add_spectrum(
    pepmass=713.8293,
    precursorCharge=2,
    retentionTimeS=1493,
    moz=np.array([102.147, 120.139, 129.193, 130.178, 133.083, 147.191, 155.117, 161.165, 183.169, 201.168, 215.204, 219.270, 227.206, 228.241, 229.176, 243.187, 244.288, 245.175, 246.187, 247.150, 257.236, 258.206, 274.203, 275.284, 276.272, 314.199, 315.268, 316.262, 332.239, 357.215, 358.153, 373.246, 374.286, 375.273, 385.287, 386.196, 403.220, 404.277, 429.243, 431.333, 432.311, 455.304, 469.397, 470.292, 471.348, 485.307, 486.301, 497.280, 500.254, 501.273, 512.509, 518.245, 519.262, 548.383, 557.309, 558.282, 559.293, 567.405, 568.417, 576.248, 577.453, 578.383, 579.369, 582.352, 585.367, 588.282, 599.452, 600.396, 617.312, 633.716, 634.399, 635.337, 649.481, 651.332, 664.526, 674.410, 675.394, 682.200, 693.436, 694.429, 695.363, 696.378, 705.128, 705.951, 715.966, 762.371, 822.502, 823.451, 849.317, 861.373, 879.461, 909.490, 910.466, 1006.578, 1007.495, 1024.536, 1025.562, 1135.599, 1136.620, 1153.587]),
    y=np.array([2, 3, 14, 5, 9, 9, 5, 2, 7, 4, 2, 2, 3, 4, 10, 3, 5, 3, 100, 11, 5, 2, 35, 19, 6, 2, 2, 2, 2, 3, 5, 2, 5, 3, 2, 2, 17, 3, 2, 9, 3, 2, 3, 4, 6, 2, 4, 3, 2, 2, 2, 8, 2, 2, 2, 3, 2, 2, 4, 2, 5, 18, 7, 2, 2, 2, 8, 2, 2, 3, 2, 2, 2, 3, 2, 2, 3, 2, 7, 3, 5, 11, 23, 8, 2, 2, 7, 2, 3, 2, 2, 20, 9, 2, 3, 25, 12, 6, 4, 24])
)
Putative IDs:
- C[+57.0215]LEDSEDFGVKK | tentative
Assignments: 675.394 -> y(6)-H2O

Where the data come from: The sample: run type: standard. Peptide fragmentation: HCD. The sample consists of synthetic peptides.